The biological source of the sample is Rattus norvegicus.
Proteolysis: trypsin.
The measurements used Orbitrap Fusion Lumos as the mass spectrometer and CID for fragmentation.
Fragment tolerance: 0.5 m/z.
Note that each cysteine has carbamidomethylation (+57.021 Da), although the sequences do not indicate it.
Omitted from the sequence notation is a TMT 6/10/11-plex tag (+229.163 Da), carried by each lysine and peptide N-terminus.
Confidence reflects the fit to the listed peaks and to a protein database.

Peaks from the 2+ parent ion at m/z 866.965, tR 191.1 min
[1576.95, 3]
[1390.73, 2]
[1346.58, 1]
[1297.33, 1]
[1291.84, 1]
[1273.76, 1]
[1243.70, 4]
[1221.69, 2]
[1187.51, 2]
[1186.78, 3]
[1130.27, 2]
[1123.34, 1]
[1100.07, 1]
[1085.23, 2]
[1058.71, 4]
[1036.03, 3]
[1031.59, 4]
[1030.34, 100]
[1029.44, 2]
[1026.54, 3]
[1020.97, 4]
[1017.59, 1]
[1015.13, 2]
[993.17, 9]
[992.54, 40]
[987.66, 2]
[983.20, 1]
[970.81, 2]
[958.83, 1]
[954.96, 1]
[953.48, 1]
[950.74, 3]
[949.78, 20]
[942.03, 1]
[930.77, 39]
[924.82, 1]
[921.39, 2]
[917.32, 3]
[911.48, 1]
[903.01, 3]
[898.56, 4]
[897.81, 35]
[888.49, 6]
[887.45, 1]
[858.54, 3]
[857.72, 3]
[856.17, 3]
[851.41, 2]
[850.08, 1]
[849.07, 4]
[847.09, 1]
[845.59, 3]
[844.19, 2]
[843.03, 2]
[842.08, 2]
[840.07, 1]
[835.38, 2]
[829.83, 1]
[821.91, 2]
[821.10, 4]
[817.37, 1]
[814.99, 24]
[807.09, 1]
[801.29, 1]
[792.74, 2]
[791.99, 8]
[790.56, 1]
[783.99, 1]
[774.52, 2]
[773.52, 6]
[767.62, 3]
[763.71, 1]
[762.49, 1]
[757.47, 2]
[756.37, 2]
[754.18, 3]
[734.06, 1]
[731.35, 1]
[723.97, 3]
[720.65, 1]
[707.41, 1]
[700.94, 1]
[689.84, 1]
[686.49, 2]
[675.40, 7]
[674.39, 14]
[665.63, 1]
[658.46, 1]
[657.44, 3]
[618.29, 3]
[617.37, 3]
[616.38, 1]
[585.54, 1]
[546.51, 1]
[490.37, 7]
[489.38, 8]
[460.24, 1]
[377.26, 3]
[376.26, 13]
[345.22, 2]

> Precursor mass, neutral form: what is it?
That works out to 1731.915 Da: (m/z − 1.00728) × 2.

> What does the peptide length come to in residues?
Number of residues: 13.

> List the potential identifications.
* LFGCPLLQDDVAR (very strong)

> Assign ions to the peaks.
1030.34 [b7], 1243.70 [y11], 1186.78 [y10], 1026.54 [y9], 345.22 [y3]

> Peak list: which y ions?
y3, y9, y10 and y11.

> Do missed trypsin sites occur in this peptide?
There are none.